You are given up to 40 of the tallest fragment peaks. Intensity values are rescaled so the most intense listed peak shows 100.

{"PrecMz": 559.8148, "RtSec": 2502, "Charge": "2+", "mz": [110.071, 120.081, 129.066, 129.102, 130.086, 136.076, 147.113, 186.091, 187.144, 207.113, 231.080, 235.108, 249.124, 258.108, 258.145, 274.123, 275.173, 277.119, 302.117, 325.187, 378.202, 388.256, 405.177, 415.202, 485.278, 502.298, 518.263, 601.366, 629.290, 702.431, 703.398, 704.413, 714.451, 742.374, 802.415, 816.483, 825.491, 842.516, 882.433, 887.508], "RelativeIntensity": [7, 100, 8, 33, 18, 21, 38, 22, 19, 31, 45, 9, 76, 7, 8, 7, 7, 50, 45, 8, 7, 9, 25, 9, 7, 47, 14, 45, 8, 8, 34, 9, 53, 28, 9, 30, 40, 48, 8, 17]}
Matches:
1) FEQLVNLQK (confidence 99%)
Mods: none | Calculated mass: 1117.6132 Da | Mass error: +1.7 ppm | Share of listed intensity explained: 62% | Bond coverage: 7 of 8 | From protein: Chromodomain-helicase-DNA-binding protein 1-like (CHD1L, Q86WJ1) | Location: 592-600 | Precursor neutral mass: 1117.615 Da | Order not fixed by the main ion series: F1-E2
Interpreted peaks: 120.081 -> imm(F); 129.102 -> y1-H2O; 130.086 -> y1-NH3; 147.113 -> y1; 249.124 -> a2; 258.108 -> int(EQ); 258.145 -> y2-NH3; 275.173 -> y2; 277.119 -> b2; 388.256 -> y3; 405.177 -> b3; 485.278 -> y4-NH3; 502.298 -> y4; 518.263 -> b4; 601.366 -> y5; 714.451 -> y6; 825.491 -> y7-NH3; 842.516 -> y7

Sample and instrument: Biological source: Homo sapiens. Fragmentation was done with HCD.